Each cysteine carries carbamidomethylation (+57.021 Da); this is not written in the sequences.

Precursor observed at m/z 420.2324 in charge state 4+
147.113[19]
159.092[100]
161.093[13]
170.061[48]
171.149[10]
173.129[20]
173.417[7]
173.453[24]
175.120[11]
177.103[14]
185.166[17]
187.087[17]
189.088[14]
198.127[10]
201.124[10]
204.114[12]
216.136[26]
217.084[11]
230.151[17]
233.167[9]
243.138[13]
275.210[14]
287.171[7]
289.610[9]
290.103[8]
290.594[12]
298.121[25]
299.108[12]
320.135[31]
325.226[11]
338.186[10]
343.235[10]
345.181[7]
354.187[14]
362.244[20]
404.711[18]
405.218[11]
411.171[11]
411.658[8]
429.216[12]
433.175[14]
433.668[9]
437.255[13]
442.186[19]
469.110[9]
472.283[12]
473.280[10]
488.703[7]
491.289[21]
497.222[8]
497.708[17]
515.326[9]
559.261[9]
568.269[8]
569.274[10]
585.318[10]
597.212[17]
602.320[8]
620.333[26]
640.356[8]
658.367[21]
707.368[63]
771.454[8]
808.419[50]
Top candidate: TKIEWLVTSEESKK
Conf.: 0.99
Alternatives: nothing close
Calculated monoisotopic mass: 1676.8985 Da; Share of listed intensity explained: 56%; Bond coverage: 12 of 13; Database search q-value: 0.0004; Taxon: Fusobacterium nucleatum; Observed mass: 1676.900 Da
Assigned peaks:
147.113: y1
159.092: Imm-W
161.093: internal TS-28
173.129: internal VT-28
189.088: internal TS
198.127: internal SK-18
201.124: internal VT
216.136: internal SK
217.084: internal SE
230.151: b2
243.138: internal IE
275.210: y2
325.226: b3-18
343.235: b3
345.181: y6-18^2
354.187: y6^2
362.244: y3
404.711: y7^2
429.216: internal IEW
472.283: b4
473.280: y4-18
491.289: y4
585.318: b10-18^2
602.320: y5-18
620.333: y5
640.356: b5-18
658.367: b5
707.368: y6
771.454: b6
808.419: y7

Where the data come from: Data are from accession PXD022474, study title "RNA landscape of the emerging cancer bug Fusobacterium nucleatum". This sample is of Fusobacterium nucleatum subsp. nucleatum ATCC 23726 origin. Peptides were produced with trypsin as the protease. Data were collected with HCD fragmentation on Orbitrap Fusion.